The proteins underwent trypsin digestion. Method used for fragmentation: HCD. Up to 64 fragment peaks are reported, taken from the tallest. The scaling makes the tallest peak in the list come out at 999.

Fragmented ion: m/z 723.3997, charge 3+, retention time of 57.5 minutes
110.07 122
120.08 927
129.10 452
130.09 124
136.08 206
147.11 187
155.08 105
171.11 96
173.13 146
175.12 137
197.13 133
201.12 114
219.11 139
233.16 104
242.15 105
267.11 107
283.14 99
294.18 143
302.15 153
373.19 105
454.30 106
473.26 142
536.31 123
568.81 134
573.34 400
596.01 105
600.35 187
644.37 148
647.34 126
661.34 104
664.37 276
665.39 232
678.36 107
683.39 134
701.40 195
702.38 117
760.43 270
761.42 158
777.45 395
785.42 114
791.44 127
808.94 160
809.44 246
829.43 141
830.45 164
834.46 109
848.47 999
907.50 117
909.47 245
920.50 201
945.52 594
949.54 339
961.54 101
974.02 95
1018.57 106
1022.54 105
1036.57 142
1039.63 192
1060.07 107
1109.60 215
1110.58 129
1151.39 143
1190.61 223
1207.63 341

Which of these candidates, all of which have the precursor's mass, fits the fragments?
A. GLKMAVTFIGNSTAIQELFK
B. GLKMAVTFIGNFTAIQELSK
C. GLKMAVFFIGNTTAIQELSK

Answer: A (GLKMAVTFIGNSTAIQELFK). b and y ions matched to peaks: 15 for A, 10 for B and 4 for C.

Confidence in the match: 99%
Assignments: 120.08 -> F immonium; 129.10 -> y1-H2O; 130.09 -> y1-NH3; 147.11 -> y1; 171.11 -> b2; 173.13 -> int VT-CO; 201.12 -> int VT; 242.15 -> int IQ; 294.18 -> y2; 536.31 -> y4; 600.35 -> b6; 647.34 -> y5-NH3; 664.37 -> y5; 683.39 -> b7-H2O; 701.40 -> b7; 760.43 -> y6-NH3; 777.45 -> y6; 830.45 -> b8-H2O; 834.46 -> y15 2+; 848.47 -> b8; 949.54 -> y8; 961.54 -> b9; 1018.57 -> b10; 1036.57 -> y9; 1190.61 -> y11-NH3; 1207.63 -> y11